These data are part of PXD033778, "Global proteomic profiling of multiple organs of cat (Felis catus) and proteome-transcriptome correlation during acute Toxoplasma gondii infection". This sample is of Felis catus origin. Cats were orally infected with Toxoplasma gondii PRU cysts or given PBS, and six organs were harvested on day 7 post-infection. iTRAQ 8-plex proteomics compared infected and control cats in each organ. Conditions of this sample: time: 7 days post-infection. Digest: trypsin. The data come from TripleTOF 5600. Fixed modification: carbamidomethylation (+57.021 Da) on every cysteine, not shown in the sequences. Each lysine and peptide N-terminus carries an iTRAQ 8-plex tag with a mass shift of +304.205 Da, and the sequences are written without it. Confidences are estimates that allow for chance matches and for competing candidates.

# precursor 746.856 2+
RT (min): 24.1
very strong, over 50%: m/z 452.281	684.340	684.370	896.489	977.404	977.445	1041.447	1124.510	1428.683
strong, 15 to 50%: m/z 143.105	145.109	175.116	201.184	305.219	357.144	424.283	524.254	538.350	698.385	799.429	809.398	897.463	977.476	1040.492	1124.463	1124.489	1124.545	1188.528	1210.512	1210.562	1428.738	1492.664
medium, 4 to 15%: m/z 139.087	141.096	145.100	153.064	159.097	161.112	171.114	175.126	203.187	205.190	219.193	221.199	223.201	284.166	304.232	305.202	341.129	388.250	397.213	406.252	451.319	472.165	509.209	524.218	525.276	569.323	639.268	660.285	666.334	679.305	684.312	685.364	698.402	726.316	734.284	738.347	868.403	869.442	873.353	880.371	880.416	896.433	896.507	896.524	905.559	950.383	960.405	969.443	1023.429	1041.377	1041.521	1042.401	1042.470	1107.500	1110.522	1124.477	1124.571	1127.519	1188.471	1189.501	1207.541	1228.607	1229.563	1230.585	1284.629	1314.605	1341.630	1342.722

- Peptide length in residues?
  A total of 10 residues.

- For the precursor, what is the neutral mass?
  The value is 1491.697 Da, the product of (m/z − 1.00728) and 2.

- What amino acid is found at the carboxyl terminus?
  Arginine (R)

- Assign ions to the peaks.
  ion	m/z
y(1)	175.116
y(4)	524.254
y(5)	639.268
y(6)	726.316
y(7)	873.353
y(9)	1041.447
b(1)	452.281
b(7)	1040.492
y(9)-CH4SO	977.445
y(9)-H2O	1023.429
a(1)	424.283
parent-NH3^2	738.347

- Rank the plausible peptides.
    FPAM[Oxidation]SDAYDR (prob. 99%)

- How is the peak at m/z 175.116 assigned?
  m/z 175.116 is identified as y(1), representing the last residue (R), charge 1+.

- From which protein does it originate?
  Purine nucleoside phosphorylase (PNP, A0ABI7XWD4), residues 173 to 182.